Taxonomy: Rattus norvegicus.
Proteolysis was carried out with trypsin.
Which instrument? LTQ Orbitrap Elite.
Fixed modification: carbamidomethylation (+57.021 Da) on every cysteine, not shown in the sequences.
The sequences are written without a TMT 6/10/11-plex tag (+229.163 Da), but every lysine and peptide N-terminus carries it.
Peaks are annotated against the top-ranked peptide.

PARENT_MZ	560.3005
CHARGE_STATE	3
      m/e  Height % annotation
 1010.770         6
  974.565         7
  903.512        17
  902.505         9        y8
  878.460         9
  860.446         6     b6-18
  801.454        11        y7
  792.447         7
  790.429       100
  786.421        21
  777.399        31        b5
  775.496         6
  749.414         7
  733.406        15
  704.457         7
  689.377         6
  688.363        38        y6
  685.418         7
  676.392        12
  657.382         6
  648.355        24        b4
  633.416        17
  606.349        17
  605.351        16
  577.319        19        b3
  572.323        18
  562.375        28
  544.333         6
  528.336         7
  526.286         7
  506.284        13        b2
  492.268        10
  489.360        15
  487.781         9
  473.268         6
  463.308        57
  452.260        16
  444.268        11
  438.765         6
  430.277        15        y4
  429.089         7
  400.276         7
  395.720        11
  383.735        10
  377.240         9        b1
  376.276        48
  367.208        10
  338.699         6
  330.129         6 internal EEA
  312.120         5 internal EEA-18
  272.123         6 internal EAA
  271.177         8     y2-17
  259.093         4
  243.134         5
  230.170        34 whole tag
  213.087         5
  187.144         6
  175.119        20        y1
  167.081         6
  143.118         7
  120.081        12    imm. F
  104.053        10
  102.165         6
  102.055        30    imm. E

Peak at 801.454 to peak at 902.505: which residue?
A residue mass of 101.048, that of threonine (T), matches the observed gap of 101.051.

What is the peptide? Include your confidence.
FEAAETLEEAALR, probability 0.99

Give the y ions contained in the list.
y1, y4, y6, y7 and y8.

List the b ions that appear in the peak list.
b1, b2, b3, b4 and b5.